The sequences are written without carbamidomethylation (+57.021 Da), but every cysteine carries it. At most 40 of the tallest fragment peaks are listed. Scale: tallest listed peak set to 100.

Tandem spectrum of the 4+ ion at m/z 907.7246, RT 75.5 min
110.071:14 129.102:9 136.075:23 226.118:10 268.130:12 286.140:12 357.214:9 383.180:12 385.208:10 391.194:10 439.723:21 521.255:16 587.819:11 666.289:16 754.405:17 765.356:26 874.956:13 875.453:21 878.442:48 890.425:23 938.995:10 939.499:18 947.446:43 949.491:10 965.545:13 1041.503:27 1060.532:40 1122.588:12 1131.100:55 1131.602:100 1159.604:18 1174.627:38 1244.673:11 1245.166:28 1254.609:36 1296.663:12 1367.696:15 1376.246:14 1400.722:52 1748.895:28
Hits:
1) HSSPQEVLYVGGIPSTVKPQQVHVLGPTVSDESR, probability 90%
PTMs: none; Molecular formula: C159H255N45O52; Calculated mass: 3626.8693 Da; Bond coverage: 15 of 33
Labelled peaks:
mz,ion
110.071,H immonium
136.075,Y immonium
226.118,int PQ
268.130,int PST-H2O
286.140,int PST
383.180,b7++
385.208,int PSTV
391.194,y3+
439.723,b8++
521.255,b9++
666.289,b6+
754.405,y21+++
765.356,b7+
874.956,y16++
875.453,y16++ isotope
878.442,b8+
890.425,y8+
938.995,y17++
939.499,y17++ isotope
947.446,y9+
1041.503,b9+
1060.532,y10+
1122.588,y21-NH3++
1131.100,y21++
1131.602,y21++ isotope
1159.604,y11+
1244.673,y24++
1245.166,y24++ isotope
1254.609,b12+
1296.663,y12+
1367.696,b13+
1748.895,y16+

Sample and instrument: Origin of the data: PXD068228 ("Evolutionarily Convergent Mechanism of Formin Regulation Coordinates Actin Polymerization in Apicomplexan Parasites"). Species of origin: Toxoplasma gondii ME49. Sample details: strain: ME49; extract: in-gel tryptic digest. Proteolytic enzyme: trypsin. Spectra were acquired on Orbitrap Eclipse.